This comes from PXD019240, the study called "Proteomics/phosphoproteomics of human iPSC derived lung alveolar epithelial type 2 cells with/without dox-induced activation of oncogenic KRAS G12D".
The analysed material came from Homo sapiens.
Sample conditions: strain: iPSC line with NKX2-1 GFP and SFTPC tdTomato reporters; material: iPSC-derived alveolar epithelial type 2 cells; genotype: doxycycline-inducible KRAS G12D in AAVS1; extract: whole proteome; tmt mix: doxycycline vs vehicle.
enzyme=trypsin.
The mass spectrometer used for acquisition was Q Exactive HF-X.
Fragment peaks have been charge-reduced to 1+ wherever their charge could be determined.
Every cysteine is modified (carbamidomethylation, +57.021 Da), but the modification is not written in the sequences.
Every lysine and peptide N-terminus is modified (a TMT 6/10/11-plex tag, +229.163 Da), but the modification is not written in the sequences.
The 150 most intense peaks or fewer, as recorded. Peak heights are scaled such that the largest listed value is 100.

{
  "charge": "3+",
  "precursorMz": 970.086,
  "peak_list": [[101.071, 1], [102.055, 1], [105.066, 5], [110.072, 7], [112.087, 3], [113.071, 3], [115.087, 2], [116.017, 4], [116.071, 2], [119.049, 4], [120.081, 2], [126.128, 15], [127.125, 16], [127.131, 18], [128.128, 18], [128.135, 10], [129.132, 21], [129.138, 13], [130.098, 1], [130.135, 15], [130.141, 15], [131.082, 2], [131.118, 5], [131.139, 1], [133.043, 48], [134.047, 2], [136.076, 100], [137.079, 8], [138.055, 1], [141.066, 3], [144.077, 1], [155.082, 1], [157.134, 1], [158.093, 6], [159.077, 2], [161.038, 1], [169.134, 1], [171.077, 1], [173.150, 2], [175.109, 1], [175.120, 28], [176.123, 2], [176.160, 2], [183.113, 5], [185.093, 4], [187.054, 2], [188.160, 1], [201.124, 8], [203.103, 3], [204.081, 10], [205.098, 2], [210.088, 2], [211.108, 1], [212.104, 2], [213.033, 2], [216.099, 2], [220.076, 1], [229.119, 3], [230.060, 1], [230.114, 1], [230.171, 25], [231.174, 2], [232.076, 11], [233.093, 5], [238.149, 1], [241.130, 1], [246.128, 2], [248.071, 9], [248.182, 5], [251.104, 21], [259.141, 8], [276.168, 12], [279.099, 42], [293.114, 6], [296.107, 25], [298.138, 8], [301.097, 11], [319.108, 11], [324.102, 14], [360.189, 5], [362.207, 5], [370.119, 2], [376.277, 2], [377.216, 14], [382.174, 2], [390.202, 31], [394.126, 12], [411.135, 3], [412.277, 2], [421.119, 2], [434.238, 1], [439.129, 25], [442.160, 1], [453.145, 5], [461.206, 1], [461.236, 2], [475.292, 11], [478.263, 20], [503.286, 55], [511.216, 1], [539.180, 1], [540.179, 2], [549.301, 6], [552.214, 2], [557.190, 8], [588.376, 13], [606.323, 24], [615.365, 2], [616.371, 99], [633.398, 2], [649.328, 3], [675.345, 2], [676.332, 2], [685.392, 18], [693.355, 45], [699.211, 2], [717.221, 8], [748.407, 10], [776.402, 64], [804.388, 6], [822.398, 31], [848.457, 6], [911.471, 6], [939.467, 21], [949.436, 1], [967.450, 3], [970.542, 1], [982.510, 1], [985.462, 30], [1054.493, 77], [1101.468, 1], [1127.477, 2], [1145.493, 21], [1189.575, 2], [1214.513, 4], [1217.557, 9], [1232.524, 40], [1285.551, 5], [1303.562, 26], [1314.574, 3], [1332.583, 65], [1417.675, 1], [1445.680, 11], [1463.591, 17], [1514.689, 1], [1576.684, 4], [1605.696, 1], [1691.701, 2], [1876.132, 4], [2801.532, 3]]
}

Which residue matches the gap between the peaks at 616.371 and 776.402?
Gap of 160.031 observed, consistent with residue mass 160.031 for cysteine (C) with carbamidomethylation.

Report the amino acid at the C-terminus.
R, that is, arginine.

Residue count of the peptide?
Residue count: 22.

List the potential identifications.
CLICYDYDLCASCYESGATTTR 99%

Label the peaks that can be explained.
m/z 175.12: y1
m/z 276.17: y2
m/z 377.22: y3
m/z 478.26: y4
m/z 549.30: y5
m/z 606.32: y6
m/z 693.36: y7
m/z 822.40: y8
m/z 985.46: y9
m/z 1145.49: y10
m/z 1232.52: y11
m/z 1303.56: y12
m/z 1463.59: y13
m/z 1576.68: y14
m/z 1691.70: y15
m/z 390.20: b1
m/z 503.29: b2
m/z 616.37: b3
m/z 776.40: b4
m/z 939.47: b5
m/z 1054.49: b6
m/z 1217.56: b7
m/z 1332.58: b8
m/z 1445.68: b9
m/z 1605.70: b10
m/z 158.09: y1-NH3
m/z 259.14: y2-NH3
m/z 360.19: y3-NH3
m/z 461.24: y4-NH3
m/z 675.35: y7-H2O
m/z 676.33: y7-NH3
m/z 804.39: y8-H2O
m/z 967.45: y9-H2O
m/z 1127.48: y10-H2O
m/z 1214.51: y11-H2O
m/z 1285.55: y12-H2O
m/z 1314.57: b8-H2O
m/z 362.21: a1
m/z 475.29: a2
m/z 588.38: a3
m/z 748.41: a4
m/z 911.47: a5
m/z 1417.68: a9
m/z 131.08: AS-CO internal
m/z 141.07: AS-H2O internal
m/z 159.08: AS internal
m/z 175.11: TT-CO internal
m/z 185.09: TT-H2O internal
m/z 201.12: DL-CO internal
m/z 203.10: TT internal
m/z 204.08: CA-CO internal
m/z 212.10: GAT-H2O internal
m/z 216.10: SGA internal
m/z 220.08: SC-CO internal
m/z 229.12: DL internal
m/z 230.06: SC-H2O internal
m/z 230.11: GAT internal
m/z 232.08: CA internal
m/z 248.07: SC internal
m/z 251.10: YD-CO internal
m/z 279.10: YD internal
m/z 293.11: YE internal
m/z 296.11: CY-CO internal
m/z 301.10: CAS-H2O internal
m/z 319.11: CAS internal
m/z 324.10: CY internal
m/z 394.13: DYD internal
m/z 411.14: SCY internal
m/z 439.13: CYD internal
m/z 442.16: YDY internal
m/z 453.15: CYE internal
m/z 540.18: SCYE internal
m/z 552.21: ICYD internal
m/z 557.19: YDYD internal
m/z 102.06: imm. E
m/z 112.09: imm. R-NH3
m/z 133.04: imm. C(cam)
m/z 136.08: imm. Y
m/z 230.17: tag ion
m/z 126.13: reporter
m/z 127.13: reporter
m/z 127.13: reporter
m/z 128.13: reporter
m/z 128.14: reporter
m/z 129.13: reporter
m/z 129.14: reporter
m/z 130.14: reporter
m/z 130.14: reporter
m/z 131.14: reporter
m/z 134.05: imm. C(cam) iso1
m/z 137.08: imm. Y iso1
m/z 176.12: y1 iso1
m/z 231.17: tag ion iso1